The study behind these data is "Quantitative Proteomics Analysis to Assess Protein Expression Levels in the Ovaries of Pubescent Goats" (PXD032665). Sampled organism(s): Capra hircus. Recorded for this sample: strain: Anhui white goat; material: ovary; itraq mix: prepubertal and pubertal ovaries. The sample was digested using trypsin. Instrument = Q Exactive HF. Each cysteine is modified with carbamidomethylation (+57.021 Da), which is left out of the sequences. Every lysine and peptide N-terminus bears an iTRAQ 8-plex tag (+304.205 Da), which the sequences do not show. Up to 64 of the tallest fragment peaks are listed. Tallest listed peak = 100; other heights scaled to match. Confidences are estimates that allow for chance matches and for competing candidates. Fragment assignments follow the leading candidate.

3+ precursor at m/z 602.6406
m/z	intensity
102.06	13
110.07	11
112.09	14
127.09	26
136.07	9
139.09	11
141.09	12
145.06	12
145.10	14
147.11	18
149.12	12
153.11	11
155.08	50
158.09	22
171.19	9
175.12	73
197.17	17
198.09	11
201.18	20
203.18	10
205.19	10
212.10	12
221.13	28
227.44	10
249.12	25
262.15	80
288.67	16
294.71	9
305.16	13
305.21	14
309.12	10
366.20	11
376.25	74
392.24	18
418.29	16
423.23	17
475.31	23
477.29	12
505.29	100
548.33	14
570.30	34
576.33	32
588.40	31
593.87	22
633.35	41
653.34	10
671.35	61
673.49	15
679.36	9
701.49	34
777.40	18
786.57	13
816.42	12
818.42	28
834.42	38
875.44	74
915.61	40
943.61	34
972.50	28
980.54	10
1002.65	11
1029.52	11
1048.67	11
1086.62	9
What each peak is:
y1 175.12
y3 423.23
y4 570.30
y5 671.35
y6 818.42
y7 875.44
y8 972.50
y9 1029.52
b1 376.25
b2 505.29
b3 576.33
b4 633.35
b6 777.40
b7 834.42
y1-NH3 158.09
y2-NH3 305.16
y5-H2O 653.34
b7-H2O 816.42
a2 477.29
a3 548.33
int GP-CO 127.09
int GS 145.06
int GP 155.08
int GGP 212.10
int FT-CO 221.13
int FT 249.12
imm E 102.06
imm R-NH3 112.09
cleaved tag 305.21
Sequences that fit: {"AEAGSGGPGFTFTFR": "very strong"}
Modifications: only the fixed ones
Error: -2.8 ppm
Intensity explained: 60%
Source protein: DnaJ heat shock protein family (Hsp40) member B2 (DNAJB2, A0A452EY45)
Organism: Capra hircus
Measured neutral mass: 1804.900 Da